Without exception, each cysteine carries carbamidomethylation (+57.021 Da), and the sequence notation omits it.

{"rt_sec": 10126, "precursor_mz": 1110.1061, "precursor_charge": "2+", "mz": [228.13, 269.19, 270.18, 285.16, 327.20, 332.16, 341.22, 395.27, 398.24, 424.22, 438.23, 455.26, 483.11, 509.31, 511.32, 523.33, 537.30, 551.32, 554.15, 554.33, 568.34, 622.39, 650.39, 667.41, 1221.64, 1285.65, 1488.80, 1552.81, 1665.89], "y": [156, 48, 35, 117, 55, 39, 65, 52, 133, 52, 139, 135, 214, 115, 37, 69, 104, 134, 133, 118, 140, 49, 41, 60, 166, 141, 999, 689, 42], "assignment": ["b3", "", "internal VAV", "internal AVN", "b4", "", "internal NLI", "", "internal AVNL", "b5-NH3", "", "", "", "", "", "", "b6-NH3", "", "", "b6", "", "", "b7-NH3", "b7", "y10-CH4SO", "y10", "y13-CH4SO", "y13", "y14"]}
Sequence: GVAVNLIPGLPAYILFM[+15.9949]CVR
Reliability: good
Mods: oxidation on M17 | Molecular formula: C103H167N25O25S2 | Calculated mass: 2218.2006 Da | Mass error: -1.3 ppm | Share of listed intensity explained: 70% | Cleavages seen: 5 of 19 | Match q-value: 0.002

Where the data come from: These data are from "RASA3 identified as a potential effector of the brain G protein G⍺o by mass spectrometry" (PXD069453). Source organism: Mus musculus. Conditions of this sample: material: whole brain lysate immunoprecipitate; treatment: anti-Gαo IP, GDP; dose: 100 µM nucleotide; extract: gel plug in-gel tryptic digest. Enzyme: trypsin. Run on Q Exactive Plus.